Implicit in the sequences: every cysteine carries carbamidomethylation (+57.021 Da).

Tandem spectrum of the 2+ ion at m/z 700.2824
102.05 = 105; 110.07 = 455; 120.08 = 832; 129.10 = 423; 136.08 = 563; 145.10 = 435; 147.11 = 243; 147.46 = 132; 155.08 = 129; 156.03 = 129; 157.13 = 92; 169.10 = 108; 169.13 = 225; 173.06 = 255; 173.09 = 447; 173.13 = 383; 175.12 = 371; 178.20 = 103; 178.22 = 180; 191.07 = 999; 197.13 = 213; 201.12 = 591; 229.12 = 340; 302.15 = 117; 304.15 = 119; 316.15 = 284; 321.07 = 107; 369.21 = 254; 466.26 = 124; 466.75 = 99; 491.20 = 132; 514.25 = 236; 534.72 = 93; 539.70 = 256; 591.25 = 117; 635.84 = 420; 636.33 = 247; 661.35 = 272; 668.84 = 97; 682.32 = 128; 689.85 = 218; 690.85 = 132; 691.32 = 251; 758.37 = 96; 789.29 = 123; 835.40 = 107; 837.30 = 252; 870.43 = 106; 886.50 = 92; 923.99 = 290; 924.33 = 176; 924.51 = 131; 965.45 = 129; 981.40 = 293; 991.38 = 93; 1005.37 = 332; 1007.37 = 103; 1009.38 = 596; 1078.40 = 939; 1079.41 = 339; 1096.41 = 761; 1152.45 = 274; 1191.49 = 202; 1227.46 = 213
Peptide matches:
1) ATFGCHDGYSLDG - highly likely, 90%
Backbone bonds with an ion: 5 of 12; Precursor neutral mass: 1398.550 Da; Stretches of unproven order: A1-T2, F3-D7, G8-Y9, D12-G13
Peak annotations:
110.07  H immonium
120.08  F immonium
136.08  Y immonium
145.10  a(2)
155.08  b(2)-H2O
173.06  y(2)-H2O
173.09  b(2)
173.13  int SL-CO
191.07  y(2)
201.12  int SL
229.12  int LD
302.15  b(3)-H2O
304.15  y(3)
316.15  int SLD
539.70  b(10)-H2O 2+
789.29  b(7)
981.40  a(9)
991.38  b(9)-H2O
1005.37  y(9)-H2O
1009.38  b(9)
1078.40  b(10)-H2O
1079.41  b(10)-H2O isotope
1096.41  b(10)
1191.49  b(11)-H2O
1227.46  y(11)

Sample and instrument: Sample conditions: run type: standard; material: synthetic tryptic peptide pool. Precursors were fragmented using HCD; instrument: Orbitrap Fusion ETD. The peptides are synthetic standards.